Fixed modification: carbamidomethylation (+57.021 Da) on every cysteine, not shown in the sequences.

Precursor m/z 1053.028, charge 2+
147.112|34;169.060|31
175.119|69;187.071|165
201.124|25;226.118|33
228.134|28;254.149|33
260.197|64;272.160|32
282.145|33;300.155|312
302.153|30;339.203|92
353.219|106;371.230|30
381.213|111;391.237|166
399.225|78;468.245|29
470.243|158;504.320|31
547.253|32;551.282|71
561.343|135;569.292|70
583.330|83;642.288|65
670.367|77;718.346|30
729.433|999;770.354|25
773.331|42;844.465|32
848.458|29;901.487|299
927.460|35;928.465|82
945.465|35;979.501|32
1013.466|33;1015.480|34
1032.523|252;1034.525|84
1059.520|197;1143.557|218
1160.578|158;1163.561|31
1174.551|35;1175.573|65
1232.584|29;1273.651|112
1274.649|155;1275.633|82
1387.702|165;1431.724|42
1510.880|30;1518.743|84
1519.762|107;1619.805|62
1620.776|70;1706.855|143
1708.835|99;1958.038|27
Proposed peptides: {"EGLVSTMNLQMGDPAGLMIK": "99%"}
PTMs: none | Share of listed intensity explained: 74% | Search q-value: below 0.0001 | Source protein: Uncharacterized protein (B9G79_12915, A0A1Z3NA96) | Position in protein: 364-383 | Organism: Bdellovibrio bacteriovorus | Neutral mass: 2104.041 Da | Stretches of unproven order: E1-G2, P14-A15
Labelled peaks:
- y1, 147.112
- b2-H2O, 169.060
- b2, 187.071
- int. PAG, 226.118
- int. NL, 228.134
- y2, 260.197
- a3, 272.160
- b3-H2O, 282.145
- b3, 300.155
- int. GLM, 302.153
- int. PAGL, 339.203
- a4, 371.230
- b4-H2O, 381.213
- y3, 391.237
- b4, 399.225
- b5-H2O, 468.245
- int. PAGLM, 470.243
- y4, 504.320
- y5, 561.343
- b6-H2O, 569.292
- int. PAGLMI, 583.330
- b7, 718.346
- y7, 729.433
- y8, 844.465
- y9, 901.487
- b9-H2O, 927.460
- b9, 945.465
- y19-H2O^2+, 979.501
- y10-NH3, 1015.480
- y10, 1032.523
- y11-NH3, 1143.557
- y11, 1160.578
- y12, 1273.651
- y12 iso1, 1274.649
- y13, 1387.702
- y14, 1518.743
- y15, 1619.805
- y16, 1706.855

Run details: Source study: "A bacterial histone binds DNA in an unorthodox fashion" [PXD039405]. Recorded for this sample: organism: Bdellovibrio bacteriovorus; material: cells; extract: whole cell extract; method: Q Exactive, HCD, 120 min gradient. The protein sample was treated with trypsin for digestion. Fragmentation | HCD.